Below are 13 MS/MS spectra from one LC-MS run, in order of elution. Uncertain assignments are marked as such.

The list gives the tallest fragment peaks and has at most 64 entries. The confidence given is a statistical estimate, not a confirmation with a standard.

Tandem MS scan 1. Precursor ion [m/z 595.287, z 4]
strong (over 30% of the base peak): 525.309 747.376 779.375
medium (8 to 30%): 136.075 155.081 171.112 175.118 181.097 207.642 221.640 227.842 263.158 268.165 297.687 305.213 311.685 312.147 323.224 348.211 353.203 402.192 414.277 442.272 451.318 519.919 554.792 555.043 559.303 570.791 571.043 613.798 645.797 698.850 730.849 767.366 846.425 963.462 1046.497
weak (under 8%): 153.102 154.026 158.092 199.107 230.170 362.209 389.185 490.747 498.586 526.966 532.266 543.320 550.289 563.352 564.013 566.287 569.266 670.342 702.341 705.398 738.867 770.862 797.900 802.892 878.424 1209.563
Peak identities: [(175.12, "y1"), (569.27, "y5"), (767.37, "y7"), (490.75, "y9++"), (645.80, "y11++"), (702.34, "y12++"), (730.85, "y13++"), (779.38, "y14++"), (519.92, "y14+++"), (878.42, "y16++"), (442.27, "b1"), (221.64, "b1++"), (312.15, "b2++"), (158.09, "y1-NH3"), (963.46, "y9-NH3"), (613.80, "y11-CH4SO++"), (670.34, "y12-CH4SO++"), (698.85, "y13-CH4SO++"), (747.38, "y14-CH4SO++"), (770.86, "y14-NH3++"), (846.43, "y16-CH4SO++"), (525.31, "b2-H3PO4"), (263.16, "b2-H3PO4++"), (311.69, "b3-H3PO4++"), (362.21, "b4-H3PO4++"), (402.19, "b4-H2O++"), (414.28, "a1"), (570.79, "precursor-H3PO4++++"), (155.08, "int PG"), (171.11, "int GI"), (181.10, "int PT-H2O"), (199.11, "int PT"), (268.17, "int PGI"), (136.08, "Y immonium"), (305.21, "tag ion"), (571.04, "precursor-H3PO4++++ M+1")]
Suggested sequence: [TMTpro]-HT[Phospho]PTPGIYM[Oxidation]GRPTYGSSR
Assignment confidence: probable
Competing matches: none
Formula: C94[13C]7H158N27[15N]2O33PS | Monoisotopic mass: 2377.1211 Da | Residues the ladder does not order: P3-T4, Y8-M9, G10-R11, P12-T13, Y14-S17

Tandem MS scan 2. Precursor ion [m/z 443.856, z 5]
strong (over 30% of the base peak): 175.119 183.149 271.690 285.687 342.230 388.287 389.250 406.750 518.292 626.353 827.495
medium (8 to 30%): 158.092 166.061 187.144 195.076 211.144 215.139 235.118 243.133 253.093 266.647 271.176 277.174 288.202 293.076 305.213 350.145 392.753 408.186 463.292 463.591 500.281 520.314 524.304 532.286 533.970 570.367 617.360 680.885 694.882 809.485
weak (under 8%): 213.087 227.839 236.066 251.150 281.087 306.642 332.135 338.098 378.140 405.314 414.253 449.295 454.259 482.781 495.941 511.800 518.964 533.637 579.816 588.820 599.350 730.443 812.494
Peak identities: [(175.12, "y1"), (288.20, "y2"), (389.25, "y3"), (518.29, "y4"), (617.36, "y5"), (730.44, "y6"), (827.50, "y7"), (414.25, "y7++"), (482.78, "y8++"), (588.82, "y10++"), (570.37, "b2"), (285.69, "b2++"), (342.23, "b3++"), (812.49, "b4"), (406.75, "b4++"), (463.29, "b5++"), (520.31, "b6++"), (626.35, "b8++"), (694.88, "b9++"), (463.59, "b9+++"), (495.94, "b10+++"), (533.64, "b11+++"), (158.09, "y1-NH3"), (271.18, "y2-NH3"), (500.28, "y4-H2O"), (599.35, "y5-H2O"), (809.49, "y7-H2O"), (579.82, "y10-H2O++"), (277.17, "b2-NH3++"), (511.80, "b6-NH3++"), (405.31, "a1"), (183.15, "int PI-CO"), (187.14, "int TL-CO"), (211.14, "int PI"), (213.09, "int PD"), (215.14, "int TL"), (235.12, "int HP"), (243.13, "int LE"), (251.15, "int HL"), (253.09, "int DH"), (350.15, "int PDH"), (305.21, "tag ion"), (533.97, "b11+++ M+1")]
Suggested sequence: [TMTpro]-KHLEINPDHPIVETLR
Assignment confidence: favoured
Competing matches: K[TMTpro]HLEINPDHPIVETLR (outside chance)
Positional isomers that this scan does not fully resolve.

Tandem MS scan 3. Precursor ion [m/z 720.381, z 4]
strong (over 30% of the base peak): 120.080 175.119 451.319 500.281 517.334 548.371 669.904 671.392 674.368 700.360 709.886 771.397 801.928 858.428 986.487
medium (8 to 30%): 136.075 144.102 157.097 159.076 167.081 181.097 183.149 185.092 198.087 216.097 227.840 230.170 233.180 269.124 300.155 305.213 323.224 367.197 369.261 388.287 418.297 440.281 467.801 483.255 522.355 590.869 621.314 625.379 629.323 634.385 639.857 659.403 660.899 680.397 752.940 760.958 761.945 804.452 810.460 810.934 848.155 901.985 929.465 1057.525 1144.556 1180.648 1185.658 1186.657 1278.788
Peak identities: [(175.12, "y1"), (500.28, "y4"), (629.32, "y5"), (700.36, "y6"), (771.40, "y7"), (858.43, "y8"), (929.47, "y9"), (986.49, "y10"), (1057.53, "y11"), (1144.56, "y12"), (369.26, "b1++"), (639.86, "b5++"), (810.93, "b9++"), (483.26, "y4-NH3"), (467.80, "b3-H3PO4++"), (517.33, "b4-H3PO4++"), (590.87, "b5-H3PO4++"), (634.39, "b6-H3PO4++"), (674.37, "b6-H2O++"), (669.90, "b7-H3PO4++"), (709.89, "b7-H2O++"), (761.95, "b9-H3PO4++"), (801.93, "b9-H2O++"), (901.99, "b11-H2O++"), (157.10, "int PS-CO"), (159.08, "int SA"), (167.08, "int PS-H2O"), (185.09, "int PS"), (198.09, "int SAG-H2O"), (216.10, "int SAG"), (120.08, "F immonium"), (305.21, "tag ion")]
Suggested sequence: [TMTpro]-K[TMTpro]QS[Phospho]VFSAPSLSAGASAAEPLDR picked at isotope +1
Assignment confidence: secure
Competing matches: none
Formula: C110[13C]14H204N29[15N]4O42P | Monoisotopic mass: 2876.4930 Da | Residues the ladder does not order: Q2-F5, S6-S9, P19-D21

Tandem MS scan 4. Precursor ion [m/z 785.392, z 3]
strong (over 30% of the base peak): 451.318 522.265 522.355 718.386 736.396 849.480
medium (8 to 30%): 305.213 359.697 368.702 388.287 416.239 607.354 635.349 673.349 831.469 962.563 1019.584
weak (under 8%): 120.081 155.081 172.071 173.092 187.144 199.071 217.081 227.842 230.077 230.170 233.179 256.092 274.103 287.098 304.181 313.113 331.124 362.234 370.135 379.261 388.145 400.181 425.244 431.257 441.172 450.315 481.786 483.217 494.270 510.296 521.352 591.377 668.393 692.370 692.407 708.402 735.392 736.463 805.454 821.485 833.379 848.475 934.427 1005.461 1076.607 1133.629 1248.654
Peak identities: [(451.32, "y1"), (522.36, "y2"), (673.35, "y3"), (833.38, "y4"), (934.43, "y5"), (1005.46, "y6"), (362.23, "b1"), (522.27, "b2"), (635.35, "b3"), (736.40, "b4"), (849.48, "b5"), (962.56, "b6"), (1019.58, "b7"), (1076.61, "b8"), (1133.63, "b9"), (1248.65, "b10"), (718.39, "b4-H2O"), (831.47, "b5-H2O"), (494.27, "a2"), (607.35, "a3"), (708.40, "a4"), (821.49, "a5"), (155.08, "int TA-H2O"), (172.07, "int GGG"), (173.09, "int TA"), (199.07, "int DT-H2O"), (217.08, "int DT"), (230.08, "int GGD"), (256.09, "int GDT-H2O"), (274.10, "int GDT"), (287.10, "int GGGD"), (331.12, "int GGDT"), (305.21, "tag ion")]
Suggested sequence: [TMTpro]-GC[Carbamidomethyl]ITIIGGGDTATC[Carbamidomethyl]C[Trioxidation]AK[TMTpro]
Assignment confidence: probable
Competing matches: none
Formula: C83[13C]14H166N22[15N]4O34S3 | Monoisotopic mass: 2353.1573 Da | Residues the ladder does not order: none

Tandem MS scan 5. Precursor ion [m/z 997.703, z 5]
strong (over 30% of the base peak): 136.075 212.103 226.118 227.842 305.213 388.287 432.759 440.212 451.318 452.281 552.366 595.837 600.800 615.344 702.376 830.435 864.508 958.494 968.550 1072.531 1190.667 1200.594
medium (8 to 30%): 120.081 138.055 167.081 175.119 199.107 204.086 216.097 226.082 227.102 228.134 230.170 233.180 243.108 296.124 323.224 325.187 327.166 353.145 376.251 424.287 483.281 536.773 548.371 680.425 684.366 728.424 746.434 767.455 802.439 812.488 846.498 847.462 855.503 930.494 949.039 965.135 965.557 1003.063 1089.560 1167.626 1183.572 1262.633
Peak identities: [(451.32, "y1"), (552.37, "y2"), (680.43, "y3"), (767.46, "y4"), (864.51, "y5"), (432.76, "y5++"), (965.56, "y6"), (483.28, "y6++"), (1190.67, "y8"), (595.84, "y8++"), (855.50, "y10++"), (968.55, "y12++"), (452.28, "b1"), (615.34, "b2"), (702.38, "b3"), (830.44, "b4"), (958.49, "b5"), (1072.53, "b6"), (1200.59, "b7"), (846.50, "y5-H2O"), (1003.06, "y13-H3PO4++"), (1167.63, "y16-H3PO4++"), (684.37, "b3-H2O"), (1183.57, "b7-NH3"), (424.29, "a1"), (802.44, "a4"), (930.49, "a5"), (199.11, "int TP"), (212.10, "int PN"), (216.10, "int SQ"), (226.12, "int QP"), (227.10, "int PE"), (228.13, "int NL"), (243.11, "int QN"), (325.19, "int PNL"), (327.17, "int PQT"), (440.21, "int PNLD"), (746.43, "int PESK[TMTpro]"), (120.08, "F immonium"), (136.08, "Y immonium"), (305.21, "tag ion")]
Suggested sequence: [TMTpro]-FYSQQNQPNLDTQSGPESLLNSQS[Phospho]PESK[TMTpro]PQTPSQTK[TMTpro] picked at isotope +1
Assignment confidence: probable
Competing matches: [TMTpro]-FYSQQNQPNLDTQSGPESLLNS[Phospho]QSPESK[TMTpro]PQTPSQTK[TMTpro] picked at isotope +1 (outside chance)
Positional isomers that this scan does not fully resolve.
Formula: C193[13C]21H340N51[15N]6O76P | Monoisotopic mass: 4982.4757 Da | Residues the ladder does not order: P8-S24, P25-E26, S27-K28, P29-Q30

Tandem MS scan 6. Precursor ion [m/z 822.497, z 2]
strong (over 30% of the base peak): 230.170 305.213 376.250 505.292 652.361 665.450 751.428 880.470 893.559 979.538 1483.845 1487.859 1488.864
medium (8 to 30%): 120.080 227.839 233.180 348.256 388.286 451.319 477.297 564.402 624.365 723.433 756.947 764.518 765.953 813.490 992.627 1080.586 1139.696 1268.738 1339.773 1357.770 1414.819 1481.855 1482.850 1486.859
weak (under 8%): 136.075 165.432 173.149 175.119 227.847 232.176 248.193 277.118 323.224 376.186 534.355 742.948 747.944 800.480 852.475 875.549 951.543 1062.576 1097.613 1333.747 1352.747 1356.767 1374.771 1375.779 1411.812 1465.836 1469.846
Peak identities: [(564.40, "y2"), (665.45, "y3"), (764.52, "y4"), (893.56, "y5"), (992.63, "y6"), (1139.70, "y7"), (1268.74, "y8"), (376.25, "b1"), (505.29, "b2"), (652.36, "b3"), (751.43, "b4"), (880.47, "b5"), (979.54, "b6"), (1080.59, "b7"), (756.95, "b8++"), (875.55, "y5-H2O"), (1062.58, "b7-H2O"), (747.94, "b8-H2O++"), (348.26, "a1"), (477.30, "a2"), (624.37, "a3"), (723.43, "a4"), (852.48, "a5"), (951.54, "a6"), (813.49, "precursor-H2O++"), (277.12, "int EF"), (376.19, "int EFV"), (534.36, "int TK[TMTpro]"), (120.08, "F immonium"), (305.21, "tag ion")]
Suggested sequence: [TMTpro]-AEFVEVTK[TMTpro]L
Assignment confidence: secure
Competing matches: none
Formula: C64[13C]14H128N12[15N]4O21 | Monoisotopic mass: 1642.9791 Da | Residues the ladder does not order: none

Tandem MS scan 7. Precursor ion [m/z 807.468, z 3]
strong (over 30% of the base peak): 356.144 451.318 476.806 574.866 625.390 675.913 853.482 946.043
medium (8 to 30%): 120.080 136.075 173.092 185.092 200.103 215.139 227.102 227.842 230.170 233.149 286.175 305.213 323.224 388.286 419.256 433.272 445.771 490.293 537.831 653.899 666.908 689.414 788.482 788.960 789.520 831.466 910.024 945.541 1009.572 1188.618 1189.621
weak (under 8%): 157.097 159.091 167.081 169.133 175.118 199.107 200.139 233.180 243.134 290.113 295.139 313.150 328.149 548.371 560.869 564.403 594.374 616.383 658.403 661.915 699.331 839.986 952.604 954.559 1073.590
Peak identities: [(233.15, "y2"), (433.27, "b1"), (952.60, "b3"), (476.81, "b3++"), (574.87, "b5++"), (625.39, "b6++"), (675.91, "b7++"), (788.96, "b9++"), (853.48, "b10++"), (910.02, "b11++"), (945.54, "b12++"), (1009.57, "b13++"), (215.14, "y2-H2O"), (286.18, "y3-H2O"), (616.38, "b6-H2O++"), (666.91, "b7-H2O++"), (173.09, "int AT"), (199.11, "int TP"), (200.10, "int AQ"), (227.10, "int PE"), (243.13, "int EI"), (328.15, "int TPE"), (356.14, "int PEE"), (305.21, "tag ion"), (946.04, "b12++ M+1")]
Suggested sequence: [TMTpro]-QSK[TMTpro]PVTTPEEIAQVATI
Assignment confidence: secure
Competing matches: none
Formula: C95[13C]14H184N22[15N]4O34 | Monoisotopic mass: 2419.3819 Da | Residues the ladder does not order: S2-K3, P4-V5, P8-E9, V14-A15, T16-I17

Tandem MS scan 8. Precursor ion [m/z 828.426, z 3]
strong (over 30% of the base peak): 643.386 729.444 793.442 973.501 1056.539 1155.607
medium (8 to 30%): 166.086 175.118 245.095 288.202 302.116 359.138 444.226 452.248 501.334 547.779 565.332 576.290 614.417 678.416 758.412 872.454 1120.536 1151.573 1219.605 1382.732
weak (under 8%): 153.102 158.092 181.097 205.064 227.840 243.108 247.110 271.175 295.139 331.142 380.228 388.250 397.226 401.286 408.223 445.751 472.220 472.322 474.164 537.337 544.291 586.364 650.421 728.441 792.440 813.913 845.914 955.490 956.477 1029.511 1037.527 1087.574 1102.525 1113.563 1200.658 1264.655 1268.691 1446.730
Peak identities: [(175.12, "y1"), (288.20, "y2"), (401.29, "y3"), (472.32, "y4"), (586.36, "y5"), (643.39, "y6"), (758.41, "y7"), (872.45, "y8"), (973.50, "y9"), (1120.54, "y10"), (1219.61, "y11"), (1446.73, "y14"), (1037.53, "b6"), (1151.57, "b8"), (1264.66, "b9"), (158.09, "y1-NH3"), (271.18, "y2-NH3"), (955.49, "y9-H2O"), (956.48, "y9-NH3"), (1056.54, "y10-CH4SO"), (1102.53, "y10-H2O"), (1155.61, "y11-CH4SO"), (1268.69, "y12-CH4SO"), (1382.73, "y14-CH4SO"), (243.11, "int GNA")]
Suggested sequence: [TMTpro]-M[Dioxidation]LLDPMGGIVM[Oxidation]TNDGNAILR
Assignment confidence: uncertain
Competing matches: [TMTpro]-MLLDPM[Dioxidation]GGIVM[Oxidation]TNDGNAILR (outside chance)
Positional isomers that this scan does not fully resolve.

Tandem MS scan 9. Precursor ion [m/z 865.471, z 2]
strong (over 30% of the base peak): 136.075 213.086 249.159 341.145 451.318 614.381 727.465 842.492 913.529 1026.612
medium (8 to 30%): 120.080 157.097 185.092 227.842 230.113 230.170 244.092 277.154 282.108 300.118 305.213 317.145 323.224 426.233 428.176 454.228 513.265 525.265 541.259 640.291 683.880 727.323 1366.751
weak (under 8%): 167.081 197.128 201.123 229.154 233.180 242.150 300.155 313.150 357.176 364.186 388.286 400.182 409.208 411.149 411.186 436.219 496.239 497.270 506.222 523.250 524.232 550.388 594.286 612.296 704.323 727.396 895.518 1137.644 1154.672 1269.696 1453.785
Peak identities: [(451.32, "y1"), (614.38, "y2"), (727.47, "y3"), (842.49, "y4"), (913.53, "y5"), (1026.61, "y6"), (1154.67, "y7"), (1269.70, "y8"), (1366.75, "y9"), (683.88, "y9++"), (1453.79, "y10"), (727.40, "y10++"), (277.15, "b2"), (364.19, "b3"), (704.32, "b6"), (895.52, "y5-H2O"), (1137.64, "y7-NH3"), (249.16, "a2"), (157.10, "int SP-CO"), (167.08, "int SP-H2O"), (185.09, "int SP"), (201.12, "int IS"), (213.09, "int PD"), (242.15, "int QL"), (244.09, "int DQ"), (282.11, "int SPD-H2O"), (300.12, "int SPD"), (300.16, "int LAD"), (341.15, "int PDQ"), (357.18, "int DQL"), (428.18, "int SPDQ"), (454.23, "int PDQL"), (525.27, "int PDQLA"), (640.29, "int PDQLAD"), (136.08, "Y immonium"), (305.21, "tag ion")]
Suggested sequence: YISPDQLADLYK[TMTpro]
Assignment confidence: secure
Competing matches: none
Formula: C74[13C]7H125N15[15N]2O24 | Monoisotopic mass: 1728.9259 Da | Residues the ladder does not order: Y1-I2

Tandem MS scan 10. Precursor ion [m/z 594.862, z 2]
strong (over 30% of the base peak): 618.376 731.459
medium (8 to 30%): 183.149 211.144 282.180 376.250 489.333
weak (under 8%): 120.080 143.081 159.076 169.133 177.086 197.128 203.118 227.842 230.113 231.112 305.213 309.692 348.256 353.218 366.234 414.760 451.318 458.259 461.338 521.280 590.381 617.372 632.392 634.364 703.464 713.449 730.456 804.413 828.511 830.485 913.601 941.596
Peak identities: [(177.09, "y2"), (458.26, "y5"), (376.25, "b1"), (489.33, "b2"), (618.38, "b3"), (731.46, "b4"), (828.51, "b5"), (941.60, "b6"), (159.08, "y2-H2O"), (230.11, "y3-H2O"), (713.45, "b4-H2O"), (348.26, "a1"), (461.34, "a2"), (590.38, "a3"), (703.46, "a4"), (913.60, "a6"), (143.08, "int AA"), (183.15, "int LP-CO"), (211.14, "int LP"), (282.18, "int PLA"), (353.22, "int PLAA"), (305.21, "tag ion")]
Suggested sequence: [TMTpro]-ALELPLAAS
Assignment confidence: secure
Competing matches: none
Formula: C48[13C]7H94N10[15N]2O16 | Monoisotopic mass: 1187.7086 Da | Residues the ladder does not order: A8-S9

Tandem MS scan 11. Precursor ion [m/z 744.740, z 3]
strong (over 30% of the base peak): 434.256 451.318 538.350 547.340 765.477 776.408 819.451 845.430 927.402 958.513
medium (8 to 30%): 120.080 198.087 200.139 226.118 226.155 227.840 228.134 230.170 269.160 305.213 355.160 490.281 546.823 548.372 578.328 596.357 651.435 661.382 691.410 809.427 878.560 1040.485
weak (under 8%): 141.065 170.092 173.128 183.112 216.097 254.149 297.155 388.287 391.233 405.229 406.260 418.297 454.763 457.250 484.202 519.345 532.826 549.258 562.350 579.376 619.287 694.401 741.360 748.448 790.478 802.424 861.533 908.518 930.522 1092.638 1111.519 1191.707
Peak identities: [(451.32, "y1"), (538.35, "y2"), (651.44, "y3"), (765.48, "y4"), (878.56, "y5"), (434.26, "b1"), (547.34, "b2"), (661.38, "b3"), (776.41, "b4"), (927.40, "b5"), (1040.49, "b6"), (748.45, "y4-NH3"), (861.53, "y5-NH3"), (406.26, "a1"), (519.35, "a2"), (198.09, "int GGT-H2O"), (200.14, "int IN-CO"), (216.10, "int GGT"), (228.13, "int IN"), (305.21, "tag ion")]
Suggested sequence: [TMTpro]-EINDC[Trioxidation]IGGTVLNISK[TMTpro]
Assignment confidence: probable
Competing matches: none
Formula: C82[13C]14H164N20[15N]4O33S | Monoisotopic mass: 2231.1964 Da | Residues the ladder does not order: G7-V10

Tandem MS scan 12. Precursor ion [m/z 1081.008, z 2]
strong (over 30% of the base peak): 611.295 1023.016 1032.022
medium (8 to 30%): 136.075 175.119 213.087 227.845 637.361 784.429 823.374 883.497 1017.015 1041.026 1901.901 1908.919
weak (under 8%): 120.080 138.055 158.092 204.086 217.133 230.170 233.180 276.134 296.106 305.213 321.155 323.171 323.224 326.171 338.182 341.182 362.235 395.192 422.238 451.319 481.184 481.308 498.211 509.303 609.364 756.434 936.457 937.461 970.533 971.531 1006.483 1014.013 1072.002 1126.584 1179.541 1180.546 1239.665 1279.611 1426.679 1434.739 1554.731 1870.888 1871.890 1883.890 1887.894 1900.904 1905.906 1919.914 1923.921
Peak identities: [(175.12, "y1"), (338.18, "y2"), (498.21, "y3"), (611.30, "y4"), (823.37, "y6"), (936.46, "y7"), (362.24, "b1"), (509.30, "b2"), (637.36, "b3"), (784.43, "b4"), (883.50, "b5"), (970.53, "b6"), (158.09, "y1-NH3"), (321.16, "y2-NH3"), (481.18, "y3-NH3"), (1179.54, "y10-H3PO4"), (1126.58, "b8-H3PO4"), (1239.67, "b9-H3PO4"), (481.31, "a2"), (609.36, "a3"), (756.43, "a4"), (1072.00, "precursor-NH3++"), (326.17, "int LPD"), (120.08, "F immonium"), (136.08, "Y immonium"), (305.21, "tag ion"), (937.46, "y7 M+1"), (971.53, "b6 M+1"), (1180.55, "y10-H3PO4 M+1")]
Suggested sequence: [TMTpro]-GFQFVSSS[Phospho]LPDIC[Carbamidomethyl]YR picked at isotope +1
Assignment confidence: favoured
Competing matches: [TMTpro]-GFQFVSS[Phospho]SLPDIC[Carbamidomethyl]YR picked at isotope +1 (outside chance)
Positional isomers that this scan does not fully resolve.

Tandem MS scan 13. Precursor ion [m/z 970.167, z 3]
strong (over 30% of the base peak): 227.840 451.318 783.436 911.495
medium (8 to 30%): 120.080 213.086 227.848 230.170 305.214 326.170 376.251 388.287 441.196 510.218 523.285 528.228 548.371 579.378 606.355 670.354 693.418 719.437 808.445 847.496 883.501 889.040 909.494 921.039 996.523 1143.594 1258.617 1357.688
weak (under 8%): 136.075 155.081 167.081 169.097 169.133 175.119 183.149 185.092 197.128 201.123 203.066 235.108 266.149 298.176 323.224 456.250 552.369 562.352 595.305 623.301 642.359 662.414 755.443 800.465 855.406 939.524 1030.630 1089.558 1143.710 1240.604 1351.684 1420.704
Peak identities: [(451.32, "y1"), (579.38, "y2"), (693.42, "y3"), (808.45, "y4"), (909.49, "y5"), (996.52, "y6"), (1143.59, "y7"), (1258.62, "y8"), (1357.69, "y9"), (376.25, "b1"), (523.29, "b2"), (670.35, "b3"), (783.44, "b4"), (911.50, "b5"), (1351.68, "b9"), (562.35, "y2-NH3"), (1240.60, "y8-H2O"), (606.36, "b3-CH4SO"), (719.44, "b4-CH4SO"), (847.50, "b5-CH4SO"), (1420.70, "b10-H2O"), (642.36, "a3"), (755.44, "a4"), (883.50, "a5"), (185.09, "int PD-CO"), (201.12, "int SL"), (203.07, "int DS"), (213.09, "int PD"), (235.11, "int FS"), (326.17, "int PDL"), (441.20, "int PDLD"), (528.23, "int PDLDS"), (120.08, "F immonium"), (305.21, "tag ion")]
Suggested sequence: [TMTpro]-AM[Oxidation]FLQPDLDSLVDFSTN[Deamidated]NQK[TMTpro]
Assignment confidence: secure
Competing matches: none
Formula: C116[13C]14H204N26[15N]4O42S | Monoisotopic mass: 2907.4821 Da | Residues the ladder does not order: P6-D9, S10-L11

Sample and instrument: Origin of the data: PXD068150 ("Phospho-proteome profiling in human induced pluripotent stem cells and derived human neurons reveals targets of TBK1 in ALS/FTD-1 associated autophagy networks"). organism=Homo sapiens. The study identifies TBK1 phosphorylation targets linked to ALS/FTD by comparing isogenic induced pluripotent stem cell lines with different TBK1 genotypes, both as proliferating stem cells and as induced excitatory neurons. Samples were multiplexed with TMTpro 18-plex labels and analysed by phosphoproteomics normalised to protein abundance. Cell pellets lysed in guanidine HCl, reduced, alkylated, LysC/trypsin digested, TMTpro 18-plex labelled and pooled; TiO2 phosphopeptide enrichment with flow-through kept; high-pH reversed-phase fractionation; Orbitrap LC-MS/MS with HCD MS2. Experimental condition: method: TMTpro 18-plex, Orbitrap HCD MS2. Enzyme used for proteolysis: trypsin. These are HCD spectra.